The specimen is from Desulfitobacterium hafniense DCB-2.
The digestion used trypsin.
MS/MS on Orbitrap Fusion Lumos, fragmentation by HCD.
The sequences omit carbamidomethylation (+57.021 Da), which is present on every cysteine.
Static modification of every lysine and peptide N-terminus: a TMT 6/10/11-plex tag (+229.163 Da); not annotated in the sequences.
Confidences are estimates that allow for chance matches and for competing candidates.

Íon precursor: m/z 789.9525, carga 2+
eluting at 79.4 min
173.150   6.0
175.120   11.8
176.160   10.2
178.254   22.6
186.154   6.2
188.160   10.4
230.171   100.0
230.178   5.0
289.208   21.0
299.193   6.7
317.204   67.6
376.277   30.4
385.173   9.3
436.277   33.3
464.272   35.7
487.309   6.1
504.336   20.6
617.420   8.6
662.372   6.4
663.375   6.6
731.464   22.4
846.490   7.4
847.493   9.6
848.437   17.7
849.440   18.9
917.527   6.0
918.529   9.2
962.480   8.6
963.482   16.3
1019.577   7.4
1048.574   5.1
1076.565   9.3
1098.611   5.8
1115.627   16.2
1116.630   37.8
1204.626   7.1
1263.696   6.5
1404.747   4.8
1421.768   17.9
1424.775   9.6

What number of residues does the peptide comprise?
Length: 10 residues.

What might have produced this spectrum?
SFPTADNLQK, 99%

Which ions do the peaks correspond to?
tag ion 230.171 | a1 289.208 | b1 317.204 | y1 376.277 | internal-PTAD 385.173 | a2 436.277 | b2 464.272 | y2-NH3 487.309 | y2 504.336 | y3 617.420 | b4 662.372 | y4 731.464 | y5 846.490 | b6 848.437 | b6 isotope 849.440 | y6 917.527 | b7 962.480 | y8-NH3 1098.611 | y8 1115.627

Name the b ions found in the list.
b1, b2, b4, b6 and b7.

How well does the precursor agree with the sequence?
+5.4 ppm, based on a calculated m/z of 789.9482.